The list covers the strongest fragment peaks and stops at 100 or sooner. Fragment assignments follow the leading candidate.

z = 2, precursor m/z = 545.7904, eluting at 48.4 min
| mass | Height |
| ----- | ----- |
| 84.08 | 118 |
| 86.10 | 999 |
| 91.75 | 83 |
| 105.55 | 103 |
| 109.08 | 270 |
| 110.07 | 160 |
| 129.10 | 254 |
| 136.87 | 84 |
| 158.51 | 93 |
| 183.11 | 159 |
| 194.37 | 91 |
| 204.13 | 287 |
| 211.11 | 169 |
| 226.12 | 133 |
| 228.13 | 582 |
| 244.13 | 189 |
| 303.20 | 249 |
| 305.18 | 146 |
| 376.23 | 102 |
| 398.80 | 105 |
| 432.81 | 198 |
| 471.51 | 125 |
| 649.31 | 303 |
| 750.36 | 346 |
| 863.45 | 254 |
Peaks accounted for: Imm-K-NH3 (84.08) | Imm-L/I (86.10) | y1-H2O (129.10) | b2-NH3 (211.11) | b2 (228.13) | y3 (305.18) | y6 (649.31) | y7 (750.36) | y8 (863.45)
Call: LNLTNTEGTK - strong
Mods: none; Elemental formula: C45H79N13O18; Monoisotopic mass: 1089.5666 Da; Cleavages seen: 4 of 9; Protein match: 30S Ribosomal protein S17 (ECC02_001323, A0A7J6YG11); Organism: Trypanosoma cruzi; Precursor neutral mass: 1089.566 Da; Stretches of unproven order: L1-N2, N5-E7, G8-K10

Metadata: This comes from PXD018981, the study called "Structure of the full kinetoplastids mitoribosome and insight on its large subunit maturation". Species in the dataset: Leishmania tarentolae and Trypanosoma cruzi cruzi. enzyme=trypsin. The instrument was Q Exactive.